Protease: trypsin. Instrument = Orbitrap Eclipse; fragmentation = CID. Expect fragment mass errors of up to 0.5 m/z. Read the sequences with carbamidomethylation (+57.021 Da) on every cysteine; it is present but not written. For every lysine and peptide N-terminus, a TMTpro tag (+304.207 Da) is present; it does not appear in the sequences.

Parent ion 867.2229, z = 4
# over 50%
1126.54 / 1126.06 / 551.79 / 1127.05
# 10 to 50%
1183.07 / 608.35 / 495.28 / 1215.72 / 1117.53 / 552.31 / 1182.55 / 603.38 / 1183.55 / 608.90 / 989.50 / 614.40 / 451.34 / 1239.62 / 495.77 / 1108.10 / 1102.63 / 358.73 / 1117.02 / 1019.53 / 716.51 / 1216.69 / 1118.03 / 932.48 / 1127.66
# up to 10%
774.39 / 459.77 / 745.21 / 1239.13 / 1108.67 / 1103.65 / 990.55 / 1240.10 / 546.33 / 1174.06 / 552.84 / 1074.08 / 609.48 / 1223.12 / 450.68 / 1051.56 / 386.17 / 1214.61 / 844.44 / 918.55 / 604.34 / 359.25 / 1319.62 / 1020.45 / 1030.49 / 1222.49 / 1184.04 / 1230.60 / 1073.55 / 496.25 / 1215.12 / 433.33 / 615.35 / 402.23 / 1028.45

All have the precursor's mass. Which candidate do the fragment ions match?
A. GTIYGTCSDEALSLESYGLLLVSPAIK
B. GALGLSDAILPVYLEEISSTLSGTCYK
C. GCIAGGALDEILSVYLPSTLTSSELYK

B - GALGLSDAILPVYLEEISSTLSGTCYK.

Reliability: firm, 99%
Marked peaks: b5²⁺ (358.73), y1 (451.34), b7²⁺ (459.77), b8²⁺ (495.28), b3 (546.33), b9²⁺ (551.79), b4 (603.38), b4+i (604.34), b10²⁺ (608.35), y2 (614.40), y2+i (615.35), b5 (716.51), y3 (774.39), b14²⁺ (844.44), b7 (918.55), y5 (932.48), b8 (989.50), b8+i (990.55), y6 (1019.53), y6+i (1020.45), b18²⁺ (1073.55), b9 (1102.63), b9+i (1103.65), b19-H2O²⁺ (1108.10), b19²⁺ or y17-H2O²⁺ (1117.02), y17²⁺ (1126.54), y18²⁺ (1183.07), b10 (1215.72), b10+i (1216.69), y19²⁺ (1239.62)